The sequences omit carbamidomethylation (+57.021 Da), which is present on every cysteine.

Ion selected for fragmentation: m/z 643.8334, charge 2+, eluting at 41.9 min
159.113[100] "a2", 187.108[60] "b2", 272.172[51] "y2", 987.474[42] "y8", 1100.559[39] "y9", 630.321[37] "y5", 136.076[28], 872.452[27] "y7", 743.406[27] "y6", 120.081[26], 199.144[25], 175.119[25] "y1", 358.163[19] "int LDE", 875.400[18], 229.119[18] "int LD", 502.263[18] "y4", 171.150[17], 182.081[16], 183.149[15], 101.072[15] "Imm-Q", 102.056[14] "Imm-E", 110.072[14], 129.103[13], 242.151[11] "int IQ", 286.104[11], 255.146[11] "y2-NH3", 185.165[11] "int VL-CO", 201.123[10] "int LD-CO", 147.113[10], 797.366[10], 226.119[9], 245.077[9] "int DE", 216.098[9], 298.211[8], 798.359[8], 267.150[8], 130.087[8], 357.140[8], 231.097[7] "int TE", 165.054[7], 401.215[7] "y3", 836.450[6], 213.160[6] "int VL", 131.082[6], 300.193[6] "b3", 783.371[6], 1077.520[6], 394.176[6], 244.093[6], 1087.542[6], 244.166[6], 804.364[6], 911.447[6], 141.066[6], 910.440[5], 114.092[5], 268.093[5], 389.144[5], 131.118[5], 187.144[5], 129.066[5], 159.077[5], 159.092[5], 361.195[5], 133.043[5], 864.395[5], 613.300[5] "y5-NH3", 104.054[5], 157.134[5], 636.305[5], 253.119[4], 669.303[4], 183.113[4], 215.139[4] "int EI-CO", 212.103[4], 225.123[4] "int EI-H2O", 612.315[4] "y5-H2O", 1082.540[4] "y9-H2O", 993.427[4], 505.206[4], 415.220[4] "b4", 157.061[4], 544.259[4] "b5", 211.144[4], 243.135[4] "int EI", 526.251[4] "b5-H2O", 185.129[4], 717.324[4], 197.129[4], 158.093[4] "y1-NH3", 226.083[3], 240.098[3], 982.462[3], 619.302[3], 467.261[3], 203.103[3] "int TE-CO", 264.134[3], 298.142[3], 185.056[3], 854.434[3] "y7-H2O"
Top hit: SVLDEIQTEPR (firm)
PTMs: none
Elemental formula: C54H91N15O21
Precursor error: +0.7 ppm
Matched intensity: 56%
Observed mass: 1285.652 Da
Stretches of unproven order: S1-V2

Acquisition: The digest was prepared with trypsin. Peptide fragmentation: HCD.